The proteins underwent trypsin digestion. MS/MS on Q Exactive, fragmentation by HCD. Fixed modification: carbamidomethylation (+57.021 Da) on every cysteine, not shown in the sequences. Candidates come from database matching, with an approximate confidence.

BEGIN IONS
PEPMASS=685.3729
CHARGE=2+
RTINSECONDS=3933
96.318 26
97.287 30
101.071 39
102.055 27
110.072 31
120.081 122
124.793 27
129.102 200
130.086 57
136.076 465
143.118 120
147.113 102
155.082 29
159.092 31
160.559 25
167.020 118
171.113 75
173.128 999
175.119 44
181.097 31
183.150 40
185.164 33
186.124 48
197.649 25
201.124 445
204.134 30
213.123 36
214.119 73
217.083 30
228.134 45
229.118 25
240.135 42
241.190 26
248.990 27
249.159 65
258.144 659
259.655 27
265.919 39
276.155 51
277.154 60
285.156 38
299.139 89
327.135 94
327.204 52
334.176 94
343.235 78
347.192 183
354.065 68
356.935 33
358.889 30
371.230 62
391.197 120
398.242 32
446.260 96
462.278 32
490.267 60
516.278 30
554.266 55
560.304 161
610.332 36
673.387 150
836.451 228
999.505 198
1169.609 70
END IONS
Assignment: SLGLYYINVAEK
Match confidence: secure
Other contenders: none close
Monoisotopic mass: 1368.7289 Da | Mass error: +1.7 ppm | Bond coverage: 10 of 11 | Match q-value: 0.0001 | Residues the ladder does not order: S1-L2
What each peak is:
m/z 147.113: y1
m/z 276.155: y2
m/z 347.192: y3
m/z 446.260: y4
m/z 560.304: y5
m/z 673.387: y6
m/z 836.451: y7
m/z 999.505: y8
m/z 1169.609: y10
m/z 201.124: b2
m/z 258.144: b3
m/z 371.230: b4
m/z 129.102: y1-H2O
m/z 130.086: y1-NH3
m/z 240.135: b3-H2O
m/z 516.278: b5-H2O
m/z 173.128: a2
m/z 343.235: a4
m/z 143.118: internal LG-CO
m/z 171.113: internal LG
m/z 186.124: internal NV-CO
m/z 214.119: internal NV
m/z 228.134: internal IN
m/z 249.159: internal LY-CO
m/z 277.154: internal LY
m/z 285.156: internal NVA
m/z 299.139: internal YY-CO
m/z 327.135: internal YY
m/z 327.204: internal INV
m/z 334.176: internal GLY
m/z 391.197: internal YIN
m/z 398.242: internal INVA
m/z 490.267: internal YINV
m/z 102.055: immonium E
m/z 136.076: immonium Y